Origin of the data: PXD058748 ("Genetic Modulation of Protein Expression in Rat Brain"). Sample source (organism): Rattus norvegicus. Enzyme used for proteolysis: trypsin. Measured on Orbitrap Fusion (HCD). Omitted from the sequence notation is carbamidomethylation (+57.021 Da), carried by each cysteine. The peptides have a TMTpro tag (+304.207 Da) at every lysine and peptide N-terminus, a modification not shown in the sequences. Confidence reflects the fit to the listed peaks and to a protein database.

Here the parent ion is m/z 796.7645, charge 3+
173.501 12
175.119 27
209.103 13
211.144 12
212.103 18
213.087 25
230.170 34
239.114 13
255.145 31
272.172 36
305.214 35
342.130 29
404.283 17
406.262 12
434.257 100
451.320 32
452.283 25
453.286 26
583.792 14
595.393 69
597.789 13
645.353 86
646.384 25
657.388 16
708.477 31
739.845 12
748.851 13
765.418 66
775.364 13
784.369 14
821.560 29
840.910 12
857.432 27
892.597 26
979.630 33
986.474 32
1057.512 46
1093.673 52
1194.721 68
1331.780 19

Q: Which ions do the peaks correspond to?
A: 175.119 (y1) | 272.172 (y2) | 595.393 (y5) | 708.477 (y6) | 821.560 (y7) | 892.597 (y8) | 979.630 (y9) | 1093.673 (y10) | 1194.721 (y11) | 1331.780 (y12) | 434.257 (b1) | 645.353 (b3) | 857.432 (b5) | 986.474 (b6) | 1057.512 (b7) | 597.789 (b8^2) | 748.851 (b11^2) | 784.369 (b12^2) | 840.910 (b13^2) | 255.145 (y2-NH3) | 657.388 (y12-H2O^2) | 739.845 (b11-H2O^2) | 775.364 (b12-H2O^2) | 406.262 (a1) | 209.103 (int AH) | 211.144 (int LP) | 212.103 (int PN) | 213.087 (int PD) | 239.114 (int HT) | 342.130 (int PDE) | 305.214 (intact tag)

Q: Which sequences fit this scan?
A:
1) EPNPDEAHTNSAILPLLPR: 0.99

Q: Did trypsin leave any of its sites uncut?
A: It has none.